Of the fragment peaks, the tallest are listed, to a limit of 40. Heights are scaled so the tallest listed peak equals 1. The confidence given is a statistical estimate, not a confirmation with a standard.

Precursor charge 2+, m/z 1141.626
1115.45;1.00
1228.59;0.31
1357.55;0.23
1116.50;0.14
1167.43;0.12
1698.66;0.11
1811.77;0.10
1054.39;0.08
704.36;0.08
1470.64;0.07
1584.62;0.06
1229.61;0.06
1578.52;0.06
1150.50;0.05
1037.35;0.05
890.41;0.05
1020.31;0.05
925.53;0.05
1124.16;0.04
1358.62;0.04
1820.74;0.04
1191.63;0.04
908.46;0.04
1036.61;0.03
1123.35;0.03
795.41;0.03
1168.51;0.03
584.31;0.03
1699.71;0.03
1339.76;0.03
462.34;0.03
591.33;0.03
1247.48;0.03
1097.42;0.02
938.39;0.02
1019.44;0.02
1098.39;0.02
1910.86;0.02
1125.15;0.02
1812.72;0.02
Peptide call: SGNIVINNLELPQSVLESISR (very strong, 99%)
Monoisotopic mass: 2281.2278 Da; Share of listed intensity explained: 91%; Backbone bonds with an ion: 12 of 20; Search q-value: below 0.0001; From protein: Uncharacterized protein (BEMITA_LOCUS8609, A0A9P0AFT7); Protein positions: 1284-1304; Observed mass: 2281.237 Da; Stretches of unproven order: S1-I4, P12-Q13, S14-V15, S18-R21
Peaks accounted for: [(462.34, "y4+"), (584.31, "b6+"), (591.33, "y5+"), (704.36, "y6+"), (795.41, "b8-NH3+"), (890.41, "y8+"), (908.46, "b9-NH3+"), (925.53, "b9+"), (1037.35, "b10-NH3+"), (1054.39, "b10+"), (1097.42, "y10-H2O+"), (1115.45, "y10+"), (1116.50, "y10+ isotope"), (1150.50, "b11-NH3+"), (1167.43, "b11+"), (1168.51, "b11+ isotope"), (1228.59, "y11+"), (1229.61, "y11+ isotope"), (1247.48, "b12-NH3+"), (1339.76, "y12-H2O+"), (1357.55, "y12+"), (1358.62, "y12+ isotope"), (1470.64, "y13+"), (1578.52, "b15+"), (1584.62, "y14+"), (1698.66, "y15+"), (1699.71, "y15+ isotope"), (1811.77, "y16+"), (1812.72, "y16+ isotope"), (1820.74, "b17+"), (1910.86, "y17+")]

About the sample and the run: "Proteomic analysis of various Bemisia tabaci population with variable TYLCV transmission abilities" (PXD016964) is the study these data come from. The sample material stems from Bemisia tabaci. Experimental condition: material: whole adult insects; medium: cotton seedlings. The digest was prepared with trypsin. The data come from LTQ Orbitrap Velos. The fragment scans are low resolution (about ±0.5 m/z).